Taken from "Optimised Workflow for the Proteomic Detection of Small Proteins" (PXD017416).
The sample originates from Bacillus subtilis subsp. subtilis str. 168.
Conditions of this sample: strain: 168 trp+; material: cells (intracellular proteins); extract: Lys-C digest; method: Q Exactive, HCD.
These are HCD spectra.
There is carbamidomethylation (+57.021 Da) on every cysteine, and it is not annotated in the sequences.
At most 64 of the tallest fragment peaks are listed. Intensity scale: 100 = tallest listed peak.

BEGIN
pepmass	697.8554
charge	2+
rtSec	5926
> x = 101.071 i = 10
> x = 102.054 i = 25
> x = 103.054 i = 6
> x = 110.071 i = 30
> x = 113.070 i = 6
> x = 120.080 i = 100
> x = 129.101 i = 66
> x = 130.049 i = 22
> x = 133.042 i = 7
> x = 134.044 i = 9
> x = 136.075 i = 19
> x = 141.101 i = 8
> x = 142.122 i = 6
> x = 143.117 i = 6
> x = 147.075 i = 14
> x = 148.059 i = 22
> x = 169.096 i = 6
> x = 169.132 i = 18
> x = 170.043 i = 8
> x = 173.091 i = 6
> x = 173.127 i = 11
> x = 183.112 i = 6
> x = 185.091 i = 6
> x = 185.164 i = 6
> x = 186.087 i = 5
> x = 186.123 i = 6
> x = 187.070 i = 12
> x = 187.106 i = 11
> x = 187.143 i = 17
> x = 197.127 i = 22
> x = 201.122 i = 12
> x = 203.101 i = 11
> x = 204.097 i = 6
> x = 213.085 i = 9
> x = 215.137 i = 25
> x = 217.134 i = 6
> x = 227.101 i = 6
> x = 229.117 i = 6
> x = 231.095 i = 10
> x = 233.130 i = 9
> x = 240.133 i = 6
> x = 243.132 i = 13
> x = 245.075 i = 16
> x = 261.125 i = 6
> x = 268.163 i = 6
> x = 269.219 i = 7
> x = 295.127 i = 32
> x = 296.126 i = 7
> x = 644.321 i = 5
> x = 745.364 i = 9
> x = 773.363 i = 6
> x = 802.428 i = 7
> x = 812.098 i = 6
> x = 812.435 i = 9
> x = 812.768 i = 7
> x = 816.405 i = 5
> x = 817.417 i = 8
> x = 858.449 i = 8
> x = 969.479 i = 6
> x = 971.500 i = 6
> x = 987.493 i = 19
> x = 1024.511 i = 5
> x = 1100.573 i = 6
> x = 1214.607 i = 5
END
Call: LTADSKEIEIFE
Estimated probability: 99%
Modifications: none | Formula: C62H99N13O23 | Calculated monoisotopic mass: 1393.6977 Da | Precursor mass error: -1.0 ppm | Matched intensity: 39% | Protein: Large ribosomal subunit protein uL23 (rplW, P42924) | Taxon: Bacillus subtilis | Observed mass: 1393.696 Da | Specificity: one end was not made by the enzyme
What each peak is: 120.080 is immonium F; 295.127 is y2; 102.054 is immonium E; 215.137 is b2; 197.127 is b2-H2O; 148.059 is y1; 130.049 is y1-H2O; 987.493 is b9; 187.143 is a2; 745.364 is b7; 858.449 is b8; 969.479 is b9-H2O; 1100.573 is b10; 268.163 is b3-H2O